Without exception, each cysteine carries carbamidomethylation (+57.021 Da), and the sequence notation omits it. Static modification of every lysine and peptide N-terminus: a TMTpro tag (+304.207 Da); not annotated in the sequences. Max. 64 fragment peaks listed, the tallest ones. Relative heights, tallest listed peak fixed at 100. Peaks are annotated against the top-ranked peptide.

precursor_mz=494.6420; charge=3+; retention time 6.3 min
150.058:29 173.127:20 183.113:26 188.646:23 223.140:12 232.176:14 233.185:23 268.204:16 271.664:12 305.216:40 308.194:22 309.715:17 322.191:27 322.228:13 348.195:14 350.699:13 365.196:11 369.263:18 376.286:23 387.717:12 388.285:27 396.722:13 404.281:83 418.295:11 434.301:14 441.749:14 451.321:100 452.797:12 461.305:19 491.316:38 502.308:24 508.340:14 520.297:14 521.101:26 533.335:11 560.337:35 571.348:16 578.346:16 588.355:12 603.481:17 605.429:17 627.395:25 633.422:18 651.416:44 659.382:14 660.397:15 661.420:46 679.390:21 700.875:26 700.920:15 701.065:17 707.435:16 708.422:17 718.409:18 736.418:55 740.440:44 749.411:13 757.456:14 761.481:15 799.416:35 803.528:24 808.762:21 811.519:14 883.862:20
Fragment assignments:
mz,ion
451.321,y1
633.422,y3
803.528,y5
452.797,y6(2+)
404.281,b1
491.316,b2
578.346,b3
679.390,b4
736.418,b5
434.301,y1-NH3
560.337,b3-H2O
718.409,b5-H2O
376.286,a1
708.422,a5
305.216,cleaved tag
Call: VSSTGLS[Dehydrated]LK - 0.85
Molecular formula: C54[13C]14H118N12[15N]4O19 | Calculated monoisotopic mass: 1480.9110 Da | Matched intensity: 35% | Bonds covered: 7 of 8 | Protein's organism: Homo sapiens | Residues the ladder does not order: S7-L8

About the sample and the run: Sample from Homo sapiens. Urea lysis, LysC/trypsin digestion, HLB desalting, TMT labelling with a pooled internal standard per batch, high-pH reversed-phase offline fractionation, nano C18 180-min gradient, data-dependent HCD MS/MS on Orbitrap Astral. Conditions of this sample: run type: fraction series; material: spinal cord tissue; extract: high-pH reversed-phase peptide fraction; fraction: 23. Protease used: trypsin. Acquisition: HCD on Orbitrap Astral.